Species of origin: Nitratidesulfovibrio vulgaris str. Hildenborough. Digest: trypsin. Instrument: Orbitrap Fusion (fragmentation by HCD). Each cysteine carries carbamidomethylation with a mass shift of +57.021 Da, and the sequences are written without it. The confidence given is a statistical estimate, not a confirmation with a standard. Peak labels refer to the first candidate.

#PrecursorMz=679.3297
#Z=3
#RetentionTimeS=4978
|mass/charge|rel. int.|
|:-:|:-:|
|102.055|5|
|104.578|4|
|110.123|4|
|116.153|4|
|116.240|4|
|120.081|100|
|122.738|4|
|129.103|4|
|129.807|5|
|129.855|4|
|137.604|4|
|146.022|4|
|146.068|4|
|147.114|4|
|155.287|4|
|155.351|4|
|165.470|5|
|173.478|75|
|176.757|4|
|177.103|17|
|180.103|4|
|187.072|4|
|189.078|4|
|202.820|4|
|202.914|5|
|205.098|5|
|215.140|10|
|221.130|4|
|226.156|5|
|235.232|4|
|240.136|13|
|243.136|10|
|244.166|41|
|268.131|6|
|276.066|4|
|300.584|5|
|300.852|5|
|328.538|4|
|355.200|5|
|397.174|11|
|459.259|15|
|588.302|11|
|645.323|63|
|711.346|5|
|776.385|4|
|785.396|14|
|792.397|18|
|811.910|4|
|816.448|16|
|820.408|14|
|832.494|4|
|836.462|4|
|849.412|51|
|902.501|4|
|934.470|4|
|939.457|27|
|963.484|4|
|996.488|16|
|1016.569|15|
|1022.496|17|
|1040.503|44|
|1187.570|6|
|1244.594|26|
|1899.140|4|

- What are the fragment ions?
  imm(F)	120.081
y6	645.323
y8	849.412
b10	1040.503
y2	244.166
b9	939.457
b12	1244.594
y7	792.397
int. FG-28	177.103
b10-18	1022.496
y9	996.488
y4	459.259
y15(2+)	820.408
a3	240.136
y5	588.302
b4	397.174
b11	1187.570
b3	268.131
y3-17	355.200
b7	711.346
y2-18	226.156
imm(E)	102.055
int. FG	205.098
y1-18	129.103
y1	147.114
int. GE	187.072
y14-17(2+)	776.385
y15-17(2+)	811.910
y4-18(2+)	221.130
y17(2+)	934.470

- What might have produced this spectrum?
  (-17.03)-QGVEASRLDTFGFGESQPK
Chance of being right: 99%

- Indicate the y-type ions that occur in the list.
  y1, y2, y4, y5, y6, y7, y8, y9, y15 and y17.

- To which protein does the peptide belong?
  OmpA family protein (DVU_1422, Q72C62), residues 319 to 337.